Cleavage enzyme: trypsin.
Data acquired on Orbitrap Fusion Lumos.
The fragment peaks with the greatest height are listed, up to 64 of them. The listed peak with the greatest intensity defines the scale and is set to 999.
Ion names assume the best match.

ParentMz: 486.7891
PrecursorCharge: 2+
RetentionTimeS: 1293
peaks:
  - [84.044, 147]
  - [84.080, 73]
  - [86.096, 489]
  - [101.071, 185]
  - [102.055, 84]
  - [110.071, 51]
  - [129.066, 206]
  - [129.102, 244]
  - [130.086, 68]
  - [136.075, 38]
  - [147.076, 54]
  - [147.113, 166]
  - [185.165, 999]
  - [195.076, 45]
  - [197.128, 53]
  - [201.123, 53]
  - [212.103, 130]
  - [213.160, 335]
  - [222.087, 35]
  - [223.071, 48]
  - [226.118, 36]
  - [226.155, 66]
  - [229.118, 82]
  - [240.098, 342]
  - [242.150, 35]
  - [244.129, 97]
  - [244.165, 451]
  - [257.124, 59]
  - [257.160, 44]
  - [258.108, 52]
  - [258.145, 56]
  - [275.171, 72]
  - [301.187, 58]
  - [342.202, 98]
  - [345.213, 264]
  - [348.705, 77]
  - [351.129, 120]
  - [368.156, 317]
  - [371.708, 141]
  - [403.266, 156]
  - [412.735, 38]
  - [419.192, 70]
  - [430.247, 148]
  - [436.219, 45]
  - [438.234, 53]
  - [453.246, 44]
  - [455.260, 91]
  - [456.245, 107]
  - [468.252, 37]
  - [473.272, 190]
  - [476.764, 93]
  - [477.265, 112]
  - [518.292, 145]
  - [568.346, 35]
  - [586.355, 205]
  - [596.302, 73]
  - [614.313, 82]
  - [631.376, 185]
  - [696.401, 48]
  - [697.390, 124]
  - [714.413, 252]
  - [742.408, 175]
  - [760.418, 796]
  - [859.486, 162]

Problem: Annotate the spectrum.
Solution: 147.113: y1 +K; 275.171: y2 +Q; 403.266: y3 +K; 518.292: y4 +D; 631.376: y5 +I; 760.418: y6 +E; 859.486: y7 +V; 430.247: y7++; 213.160: b2 +LV; 342.202: b3 +E; 129.102: y1-H2O; 130.086: y1-NH3; 257.160: y2-H2O; 258.145: y2-NH3; 742.408: y6-H2O; 371.708: y6-H2O++; 185.165: a2; 201.123: internal VE-CO; 229.118: internal VE; 244.129: internal DK; 84.044: immonium E-H2O; 84.080: immonium K-NH3; 86.096: immonium L/I; 101.071: immonium Q; 102.055: immonium E

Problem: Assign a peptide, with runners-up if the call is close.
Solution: LVEIDKQK, probability 99%
Further peaks fit a co-eluting peptide: QQQIQTPK/2 at m/z 485.77, with 244.165: y2; 257.124: b2; 345.213: y3; 473.272: y4; 586.355: y5; 714.413: y6